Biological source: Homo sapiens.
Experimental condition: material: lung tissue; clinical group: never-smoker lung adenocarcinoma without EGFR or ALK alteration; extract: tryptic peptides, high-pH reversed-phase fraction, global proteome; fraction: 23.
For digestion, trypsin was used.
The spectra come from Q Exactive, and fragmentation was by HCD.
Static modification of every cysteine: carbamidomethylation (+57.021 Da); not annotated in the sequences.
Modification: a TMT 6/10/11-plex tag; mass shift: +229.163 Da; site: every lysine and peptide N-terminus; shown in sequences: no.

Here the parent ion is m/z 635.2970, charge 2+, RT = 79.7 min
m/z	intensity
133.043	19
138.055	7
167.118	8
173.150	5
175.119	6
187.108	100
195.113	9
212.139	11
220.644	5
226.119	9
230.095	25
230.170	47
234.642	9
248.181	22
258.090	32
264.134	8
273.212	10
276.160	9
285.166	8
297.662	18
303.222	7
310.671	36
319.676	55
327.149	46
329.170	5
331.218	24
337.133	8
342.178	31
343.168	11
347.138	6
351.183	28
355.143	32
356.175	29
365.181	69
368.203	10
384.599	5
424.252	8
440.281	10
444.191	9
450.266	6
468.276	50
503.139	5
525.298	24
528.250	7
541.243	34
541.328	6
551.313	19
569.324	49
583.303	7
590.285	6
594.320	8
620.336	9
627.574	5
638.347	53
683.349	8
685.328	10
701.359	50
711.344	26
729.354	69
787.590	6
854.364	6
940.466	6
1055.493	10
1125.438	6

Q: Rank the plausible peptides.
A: {"THTCPPCPA": "99%"}

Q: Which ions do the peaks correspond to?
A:
133.043 → imm(C(cam))
187.108 → y_2
230.170 → cleaved tag
303.222 → a_1
331.218 → b_1
347.138 → y_3
355.143 → int(CPP)
356.175 → b_4-H2O^2+
365.181 → b_4^2+
440.281 → a_2
444.191 → y_4
450.266 → b_2-H2O
468.276 → b_2
541.243 → y_5
541.328 → a_3
551.313 → b_3-H2O
569.324 → b_3
701.359 → a_4
711.344 → b_4-H2O
729.354 → b_4

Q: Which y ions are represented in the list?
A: y2, y3, y4 and y5.

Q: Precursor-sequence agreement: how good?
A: From the calculated m/z, 635.2995, an error of -4.0 ppm follows.